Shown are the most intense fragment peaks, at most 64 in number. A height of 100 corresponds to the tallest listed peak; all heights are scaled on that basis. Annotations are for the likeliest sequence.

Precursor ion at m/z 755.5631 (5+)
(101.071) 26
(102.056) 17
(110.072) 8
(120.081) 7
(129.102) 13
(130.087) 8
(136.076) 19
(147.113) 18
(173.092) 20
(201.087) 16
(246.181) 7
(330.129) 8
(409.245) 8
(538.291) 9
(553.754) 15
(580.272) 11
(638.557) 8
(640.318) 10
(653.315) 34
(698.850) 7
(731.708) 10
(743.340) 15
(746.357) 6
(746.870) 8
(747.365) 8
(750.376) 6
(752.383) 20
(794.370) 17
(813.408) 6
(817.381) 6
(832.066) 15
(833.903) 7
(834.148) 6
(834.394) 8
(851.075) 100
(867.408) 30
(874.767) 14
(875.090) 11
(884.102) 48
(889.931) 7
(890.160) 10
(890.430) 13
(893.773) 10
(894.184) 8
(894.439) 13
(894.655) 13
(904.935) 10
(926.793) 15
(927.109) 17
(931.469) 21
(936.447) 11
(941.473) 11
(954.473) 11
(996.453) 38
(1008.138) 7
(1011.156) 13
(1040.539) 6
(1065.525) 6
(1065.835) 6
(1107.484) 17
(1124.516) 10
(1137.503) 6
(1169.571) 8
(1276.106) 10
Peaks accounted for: [(851.075, "b(22)+++"), (884.102, "b(23)+++"), (996.453, "y(8)"), (653.315, "y(5)"), (867.408, "y(7)"), (101.071, "immonium Q"), (173.092, "a(2)"), (752.383, "y(6)"), (136.076, "immonium Y"), (147.113, "y(1)"), (1107.484, "y(9)-NH3"), (794.370, "b(20)+++"), (102.056, "immonium E"), (201.087, "b(2)"), (926.793, "b(24)+++"), (832.066, "b(21)+++"), (743.340, "b(6)"), (553.754, "y(9)-H2O++"), (129.102, "y(1)-H2O"), (1011.156, "y(26)+++"), (580.272, "b(5)"), (1276.106, "b(22)++"), (1124.516, "y(9)"), (538.291, "y(4)"), (110.072, "immonium H"), (130.087, "y(1)-NH3"), (330.129, "b(3)"), (409.245, "y(3)"), (246.181, "y(2)"), (1008.138, "b(26)+++"), (817.381, "b(14)++"), (1137.503, "b(10)-NH3")]
Likeliest peptide: AEELHYPQGEHRADYDREALLGVQEDVDEYVK, near certain
Calculated mass: 3772.7605 Da | Precursor error: +4.9 ppm | Matched intensity: 67% | Bond coverage: 17 of 31 | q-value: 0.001 | Measured neutral mass: 3772.779 Da | Residues the ladder does not order: A1-E2, L4-H5, P7-D14, Y15-L20

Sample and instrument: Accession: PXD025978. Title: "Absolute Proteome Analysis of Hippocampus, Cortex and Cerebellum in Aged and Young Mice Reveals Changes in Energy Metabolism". The sample is from Mus musculus. Recorded for this sample: strain: C57BL/10J; extract: SDS lysate, MED FASP LysC and trypsin digest. Digestion protease: trypsin. Instrument and fragmentation method: Q Exactive HF, HCD.